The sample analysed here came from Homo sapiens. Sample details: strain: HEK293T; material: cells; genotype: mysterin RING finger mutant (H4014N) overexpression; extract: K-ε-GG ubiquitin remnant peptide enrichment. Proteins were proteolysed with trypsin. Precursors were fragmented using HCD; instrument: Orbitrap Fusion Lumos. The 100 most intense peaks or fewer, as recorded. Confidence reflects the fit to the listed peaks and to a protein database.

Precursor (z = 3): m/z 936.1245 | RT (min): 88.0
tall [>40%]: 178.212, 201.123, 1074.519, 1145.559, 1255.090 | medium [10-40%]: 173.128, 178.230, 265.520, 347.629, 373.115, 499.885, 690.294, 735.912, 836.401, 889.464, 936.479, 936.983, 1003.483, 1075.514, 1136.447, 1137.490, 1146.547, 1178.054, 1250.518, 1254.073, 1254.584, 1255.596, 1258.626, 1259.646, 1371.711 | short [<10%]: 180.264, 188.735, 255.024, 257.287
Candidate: TVVPC(+57.02)DFGLSTEEILAADDK(+114.04)ELNR
Est. probability: 90%
Not ruled out: none found
Formula: C119H192N32O44S
Calculated mass: 2805.3491 Da
Precursor mass error: +0.9 ppm
Share of listed intensity explained: 54%
Bonds covered: 7 of 23
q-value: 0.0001
Protein match: Protein KRI1 homolog (KRI1, Q8N9T8)
Location: 527-550
Organism: Homo sapiens
Neutral mass: 2805.352 Da
Explained peaks:
y7 1003.483
y8 1074.519
y9 1145.559
y10 1258.626
y11 1371.711
y21²⁺ 1254.073
b2 201.123
a2 173.128
internal PC(+57.02)D 373.115
internal PC(+57.02)DFGL 690.294
y8 M+1 1075.514
y21²⁺ M+1 1254.584
y21²⁺ M+2 1255.090
y21²⁺ M+3 1255.596